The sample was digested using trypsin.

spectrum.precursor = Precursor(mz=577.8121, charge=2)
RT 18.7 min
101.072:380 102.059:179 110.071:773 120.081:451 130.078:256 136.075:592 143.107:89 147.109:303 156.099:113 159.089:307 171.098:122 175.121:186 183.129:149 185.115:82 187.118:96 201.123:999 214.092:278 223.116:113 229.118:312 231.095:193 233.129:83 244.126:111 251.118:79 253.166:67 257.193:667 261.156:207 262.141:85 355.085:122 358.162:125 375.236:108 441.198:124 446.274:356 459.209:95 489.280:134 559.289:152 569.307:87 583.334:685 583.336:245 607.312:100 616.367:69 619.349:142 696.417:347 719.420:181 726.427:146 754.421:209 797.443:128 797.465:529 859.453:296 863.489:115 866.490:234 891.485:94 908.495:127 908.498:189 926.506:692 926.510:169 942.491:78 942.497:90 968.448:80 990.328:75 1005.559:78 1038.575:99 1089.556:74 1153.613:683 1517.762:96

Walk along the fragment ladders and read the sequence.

The precursor at m/z 577.8121, charge 2+, has a neutral mass of 1153.610 Da.

Beginning at water plus a proton (19.018), read the y ions from the C-terminus:
y1 175.121: +156.103 = R
y3 375.236: +200.115 = a gap (could be L/I + S, or T + V, in either order)
y4 446.274: +71.038 = A
y5 583.334: +137.060 = H
y6 696.417: +113.083 = L/I
y7 797.465: +101.048 = T
y8 926.506: +129.041 = E
From the last y ion to the intact peptide (MH+): 228.11 = a gap (could be D + L/I, or E + V, or M + P, in either order)

The b ladder begins at 1.007 (a proton) and is read from the N-terminus:
b2 229.118: +228.111 = a gap (could be D + L/I, or E + V, or M + P, in either order)
b3 358.162: +129.044 = E
b4 459.209: +101.047 = T

Partial sequence: (228.111 Da)ETLHA(200.115 Da)R. Mass does not tell L from I, so L stands for either.

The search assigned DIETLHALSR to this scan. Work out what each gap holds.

DI weighs 228.111, for the gap of 228.111.
LS weighs 200.116, for the gap of 200.115.
Calculated mass 1153.609 Da; observed 1153.610 Da.

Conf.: very high
Identified fragments: 110.07 is Imm-H, 175.12 is y1, 201.12 is a2, 229.12 is b2, 358.16 is b3, 375.24 is y3, 441.20 is b4-18, 446.27 is y4, 459.21 is b4, 569.31 is precursor-17^2, 583.33 is y5, 696.42 is y6, 797.47 is y7, 908.50 is y8-18, 926.51 is y8